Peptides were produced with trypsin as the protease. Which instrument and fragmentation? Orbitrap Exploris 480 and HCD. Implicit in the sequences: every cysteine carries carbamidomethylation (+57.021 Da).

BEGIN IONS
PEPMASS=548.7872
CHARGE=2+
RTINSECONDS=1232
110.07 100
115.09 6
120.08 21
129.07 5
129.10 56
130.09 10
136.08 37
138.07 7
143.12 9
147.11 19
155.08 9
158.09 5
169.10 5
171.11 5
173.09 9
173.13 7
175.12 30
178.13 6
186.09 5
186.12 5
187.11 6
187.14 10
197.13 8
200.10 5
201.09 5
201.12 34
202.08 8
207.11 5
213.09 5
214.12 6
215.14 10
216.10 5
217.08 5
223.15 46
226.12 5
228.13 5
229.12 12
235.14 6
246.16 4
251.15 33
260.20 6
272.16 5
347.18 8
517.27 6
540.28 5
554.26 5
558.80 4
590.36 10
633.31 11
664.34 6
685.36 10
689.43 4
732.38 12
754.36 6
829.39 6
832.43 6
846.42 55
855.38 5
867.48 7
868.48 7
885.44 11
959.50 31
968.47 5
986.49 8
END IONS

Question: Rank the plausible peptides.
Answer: HLNVNVMNR - firm, 99%

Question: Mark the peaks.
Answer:
H immonium 110.07
y7 846.42
a2 223.15
b2 251.15
y8 959.50
y1 175.12
y6 732.38
y5 633.31
b3-H2O 347.18
y7-NH3 829.39
internal NV 214.12
y1-NH3 158.09
parent-NH3++ 540.28
internal LN 228.13
internal NV-CO 186.12